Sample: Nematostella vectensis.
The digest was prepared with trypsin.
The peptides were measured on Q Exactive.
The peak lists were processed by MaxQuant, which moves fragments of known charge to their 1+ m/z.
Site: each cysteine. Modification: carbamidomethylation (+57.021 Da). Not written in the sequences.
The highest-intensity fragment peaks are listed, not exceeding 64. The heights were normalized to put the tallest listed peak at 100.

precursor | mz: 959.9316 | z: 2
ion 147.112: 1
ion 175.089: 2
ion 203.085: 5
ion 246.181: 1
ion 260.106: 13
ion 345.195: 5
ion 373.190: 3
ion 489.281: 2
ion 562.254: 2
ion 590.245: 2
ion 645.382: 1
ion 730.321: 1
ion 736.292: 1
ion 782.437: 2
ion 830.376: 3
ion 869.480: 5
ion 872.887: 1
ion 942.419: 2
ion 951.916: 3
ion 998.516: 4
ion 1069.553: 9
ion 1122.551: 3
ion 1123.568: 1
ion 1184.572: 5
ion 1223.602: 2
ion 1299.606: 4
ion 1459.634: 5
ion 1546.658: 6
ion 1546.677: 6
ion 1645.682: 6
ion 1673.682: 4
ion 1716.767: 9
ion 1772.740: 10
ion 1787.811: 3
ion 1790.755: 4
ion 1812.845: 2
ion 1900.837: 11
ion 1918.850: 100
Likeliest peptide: MAGLSCDDAESHRGWVK, 99%
Molecular formula: C79H123N25O27S2; Share of listed intensity explained: 84%; Protein match: Thioredoxin domain-containing protein (NEMVEDRAFT_v1g234225, A7RMT9); Residues the ladder does not order: G14-W15
Fragment ions: {"147.112": "y1+", "246.181": "y2+", "489.281": "y4+", "645.382": "y5+", "782.437": "y6+", "869.480": "y7+", "998.516": "y8+", "1069.553": "y9+", "1184.572": "y10+", "1299.606": "y11+", "1459.634": "y12+", "730.321": "y12++", "1546.677": "y13+", "830.376": "y14++", "1716.767": "y15+", "1787.811": "y16+", "203.085": "b2+", "260.106": "b3+", "373.190": "b4+", "1673.682": "b15+", "1772.740": "b16+", "175.089": "a2+", "345.195": "a4+", "1645.682": "a15+", "1918.850": "parent+"}